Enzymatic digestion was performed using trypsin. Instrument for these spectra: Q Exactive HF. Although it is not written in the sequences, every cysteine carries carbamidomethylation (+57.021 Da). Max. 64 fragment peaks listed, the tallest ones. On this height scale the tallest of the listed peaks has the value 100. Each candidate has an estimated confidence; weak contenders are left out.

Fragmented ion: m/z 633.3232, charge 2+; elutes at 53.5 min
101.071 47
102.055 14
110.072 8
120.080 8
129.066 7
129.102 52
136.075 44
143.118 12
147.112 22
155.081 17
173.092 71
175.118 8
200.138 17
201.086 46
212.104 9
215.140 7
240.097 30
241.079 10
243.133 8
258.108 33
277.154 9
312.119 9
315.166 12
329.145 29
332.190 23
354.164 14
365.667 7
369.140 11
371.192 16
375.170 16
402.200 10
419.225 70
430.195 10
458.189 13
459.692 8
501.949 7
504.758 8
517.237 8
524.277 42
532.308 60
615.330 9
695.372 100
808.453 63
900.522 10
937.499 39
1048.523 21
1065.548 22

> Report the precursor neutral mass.
Take the m/z, subtract 1.00728, multiply what remains by 2, and you get 1264.632 Da.

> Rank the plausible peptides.
AEQELYLSNAK (almost certain)

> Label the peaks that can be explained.
* 101.071 = Q immonium
* 102.055 = E immonium
* 129.102 = y_1-H2O
* 136.075 = Y immonium
* 147.112 = y_1
* 173.092 = a_2
* 200.138 = y_2-H2O
* 201.086 = b_2
* 215.140 = int EL-CO
* 240.097 = int EQ-H2O
* 243.133 = int EL
* 258.108 = int EQ
* 277.154 = int LY
* 312.119 = b_3-NH3
* 315.166 = y_3-NH3
* 329.145 = b_3
* 332.190 = y_3
* 371.192 = int QEL
* 402.200 = y_4-NH3
* 419.225 = y_4
* 430.195 = a_4
* 458.189 = b_4
* 524.277 = y_9-H2O^2
* 532.308 = y_5
* 695.372 = y_6
* 808.453 = y_7
* 937.499 = y_8
* 1048.523 = y_9-NH3
* 1065.548 = y_9

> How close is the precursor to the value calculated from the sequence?
theoretical_mz=633.3222; error=+1.5 ppm.

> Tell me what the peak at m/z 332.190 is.
The peak at m/z 332.190 comes from y_3, that is, the last 3 residues (NAK), charge 1+.

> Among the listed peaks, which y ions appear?
y1, y3, y4, y5, y6, y7, y8 and y9.